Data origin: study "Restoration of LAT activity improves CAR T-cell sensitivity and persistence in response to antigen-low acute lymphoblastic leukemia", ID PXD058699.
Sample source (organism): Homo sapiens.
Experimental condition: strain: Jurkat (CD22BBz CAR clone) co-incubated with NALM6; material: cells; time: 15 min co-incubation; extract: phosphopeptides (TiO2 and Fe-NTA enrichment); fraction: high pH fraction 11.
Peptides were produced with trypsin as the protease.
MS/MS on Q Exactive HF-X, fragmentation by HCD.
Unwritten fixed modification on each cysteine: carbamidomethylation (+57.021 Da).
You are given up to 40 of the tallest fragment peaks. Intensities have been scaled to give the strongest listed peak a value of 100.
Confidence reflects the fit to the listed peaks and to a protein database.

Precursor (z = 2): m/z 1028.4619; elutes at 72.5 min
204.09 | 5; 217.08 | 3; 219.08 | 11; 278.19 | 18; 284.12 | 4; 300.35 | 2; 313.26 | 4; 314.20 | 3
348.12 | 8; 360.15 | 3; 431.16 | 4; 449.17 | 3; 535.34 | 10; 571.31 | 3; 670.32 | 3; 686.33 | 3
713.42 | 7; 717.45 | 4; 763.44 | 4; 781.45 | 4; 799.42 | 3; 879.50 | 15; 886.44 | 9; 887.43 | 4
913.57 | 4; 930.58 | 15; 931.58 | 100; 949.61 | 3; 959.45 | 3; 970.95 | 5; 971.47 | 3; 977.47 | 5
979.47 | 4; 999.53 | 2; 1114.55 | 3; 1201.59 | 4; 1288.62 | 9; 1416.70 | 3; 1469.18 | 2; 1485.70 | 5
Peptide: TGSNIS[+79.9663]GASSDISLDEQYK[+4.0251], 98%
PTMs: phosphorylation on S6 and a SILAC label on K19
Elemental formula: C81H127[2H]4N22O38P
Monoisotopic mass: 2054.8983 Da
Error: +5.3 ppm
Cleavages seen: 11 of 18
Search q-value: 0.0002
From protein: Oxysterol-binding protein 1 (OSBP, P22059)
Protein's organism: Homo sapiens
Precursor neutral mass: 2054.909 Da
Residues whose order the peaks leave open: T1-N4, I5-S6, G7-A8, E16-Q17, Y18-K19
Annotated peaks: 314.20 -> y_2; 360.15 -> b_4; 571.31 -> y_4; 670.32 -> b_8-H3PO4; 686.33 -> y_5; 799.42 -> y_6; 886.44 -> y_7; 979.47 -> prec-H3PO4(2+); 999.53 -> y_8; 1114.55 -> y_9; 1201.59 -> y_10; 1288.62 -> y_11; 1416.70 -> y_13; 1485.70 -> y_14-H3PO4